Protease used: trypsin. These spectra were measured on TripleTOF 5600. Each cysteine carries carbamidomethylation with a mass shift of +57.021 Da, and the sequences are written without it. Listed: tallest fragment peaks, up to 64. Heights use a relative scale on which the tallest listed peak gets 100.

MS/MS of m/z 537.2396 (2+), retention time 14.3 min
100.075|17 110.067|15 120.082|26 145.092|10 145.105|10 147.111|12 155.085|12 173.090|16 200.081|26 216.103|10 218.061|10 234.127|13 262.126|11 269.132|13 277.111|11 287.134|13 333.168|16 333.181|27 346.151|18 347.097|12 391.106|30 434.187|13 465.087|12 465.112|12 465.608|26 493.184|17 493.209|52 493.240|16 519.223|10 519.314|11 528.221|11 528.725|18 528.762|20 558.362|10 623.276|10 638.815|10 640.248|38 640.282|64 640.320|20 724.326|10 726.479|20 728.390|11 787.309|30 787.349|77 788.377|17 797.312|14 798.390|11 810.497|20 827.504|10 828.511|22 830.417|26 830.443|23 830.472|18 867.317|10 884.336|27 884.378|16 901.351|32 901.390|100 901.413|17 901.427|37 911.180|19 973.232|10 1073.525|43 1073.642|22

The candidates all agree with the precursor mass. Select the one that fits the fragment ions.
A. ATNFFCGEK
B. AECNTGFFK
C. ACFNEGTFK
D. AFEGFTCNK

Answer: A, ATNFFCGEK. Matched b and y ions stand at 8 for A, 1 for B, 2 for C and 1 for D.

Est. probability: 99%
Labelled peaks:
120.082	immonium F
147.111	y1
155.085	b2-18
173.090	b2
287.134	b3
333.181	y3
493.209	y4
528.725	p-17^2
640.282	y5
787.349	y6
884.378	y7-17
901.390	y7